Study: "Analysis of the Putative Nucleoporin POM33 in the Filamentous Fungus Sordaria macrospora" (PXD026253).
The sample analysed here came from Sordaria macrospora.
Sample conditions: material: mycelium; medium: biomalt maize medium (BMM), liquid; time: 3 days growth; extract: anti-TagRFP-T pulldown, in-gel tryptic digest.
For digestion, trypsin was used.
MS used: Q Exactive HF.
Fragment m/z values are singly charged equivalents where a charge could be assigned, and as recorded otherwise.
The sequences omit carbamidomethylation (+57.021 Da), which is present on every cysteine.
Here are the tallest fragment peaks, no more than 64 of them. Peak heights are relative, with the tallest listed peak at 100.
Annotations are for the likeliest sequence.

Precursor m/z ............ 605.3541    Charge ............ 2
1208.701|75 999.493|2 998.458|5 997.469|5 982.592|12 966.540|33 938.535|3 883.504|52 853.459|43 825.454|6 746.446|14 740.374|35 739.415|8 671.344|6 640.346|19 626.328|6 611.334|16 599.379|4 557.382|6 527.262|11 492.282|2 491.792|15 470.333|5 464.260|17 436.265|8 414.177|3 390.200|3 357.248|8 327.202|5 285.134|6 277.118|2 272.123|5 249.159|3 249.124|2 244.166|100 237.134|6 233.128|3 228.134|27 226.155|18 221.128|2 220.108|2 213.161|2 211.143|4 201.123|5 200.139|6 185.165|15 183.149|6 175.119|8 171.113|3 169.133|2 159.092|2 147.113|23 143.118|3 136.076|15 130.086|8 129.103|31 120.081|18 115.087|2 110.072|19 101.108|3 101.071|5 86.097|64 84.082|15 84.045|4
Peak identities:
- immonium E-H2O, 84.05
- immonium K-NH3, 84.08
- immonium L/I, 86.10
- immonium K, 101.11
- immonium H, 110.07
- immonium F, 120.08
- y1-H2O, 129.10
- y1-NH3, 130.09
- int(GI-CO), 143.12
- y1, 147.11
- int(GI), 171.11
- int(LP-CO), 183.15
- int(IV-CO), 185.17
- a3, 200.14
- int(LP), 211.14
- int(IV), 213.16
- y2-H2O, 226.16
- b3, 228.13
- int(VH), 237.13
- y2, 244.17
- int(FE-CO), 249.12
- int(FE), 277.12
- int(HF), 285.13
- b4, 327.20
- y3, 357.25
- int(FEI), 390.20
- int(HFE), 414.18
- a5, 436.27
- b5, 464.26
- y4, 470.33
- y8(2+), 491.79
- int(HFEI), 527.26
- y5, 599.38
- b6, 611.33
- b7, 740.37
- y6, 746.45
- b8, 853.46
- y7, 883.50
- b9, 966.54
Top hit: GGIVHFEILPK (very high)
Mods: none | Chemical formula: C58H92N14O14 | Matched intensity: 76% | Backbone bonds with an ion: 8 of 10 | Protein match: Acetolactate synthase (SMACR_01814, A0A8S9A3I5) | Neutral mass: 1208.694 Da | Order taken from the database: G1-I3